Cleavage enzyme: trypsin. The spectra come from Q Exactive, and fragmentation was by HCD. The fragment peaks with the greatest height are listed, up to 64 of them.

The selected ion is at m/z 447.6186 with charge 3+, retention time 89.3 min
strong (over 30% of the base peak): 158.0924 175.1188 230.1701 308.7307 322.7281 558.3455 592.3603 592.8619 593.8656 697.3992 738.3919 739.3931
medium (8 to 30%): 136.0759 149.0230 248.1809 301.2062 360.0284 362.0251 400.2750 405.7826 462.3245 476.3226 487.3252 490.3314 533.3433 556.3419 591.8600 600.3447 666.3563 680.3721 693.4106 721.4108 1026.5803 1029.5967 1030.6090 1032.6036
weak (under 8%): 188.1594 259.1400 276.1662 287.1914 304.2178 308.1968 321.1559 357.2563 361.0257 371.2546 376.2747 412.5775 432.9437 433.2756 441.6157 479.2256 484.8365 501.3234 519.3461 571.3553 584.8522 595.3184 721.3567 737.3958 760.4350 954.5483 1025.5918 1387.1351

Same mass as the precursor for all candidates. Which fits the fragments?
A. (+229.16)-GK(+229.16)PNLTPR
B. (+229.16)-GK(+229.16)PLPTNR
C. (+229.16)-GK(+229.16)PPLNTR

Option C, (+229.16)-GK(+229.16)PPLNTR. b and y ions with a match: 6 for A, 7 for B and 9 for C.

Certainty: near certain, 99%
Peaks accounted for: 158.0924 y1-17 | 175.1188 y1 | 230.1701 cleaved tag | 259.1400 y2-17 | 276.1662 y2 | 287.1914 b1 | 308.1968 internal PPL | 322.7281 b2^2 | 371.2546 b3^2 | 441.6157 parent-18^3 | 476.3226 b5^2 | 533.3433 b6^2 | 600.3447 y5 | 680.3721 y6-17 | 697.3992 y6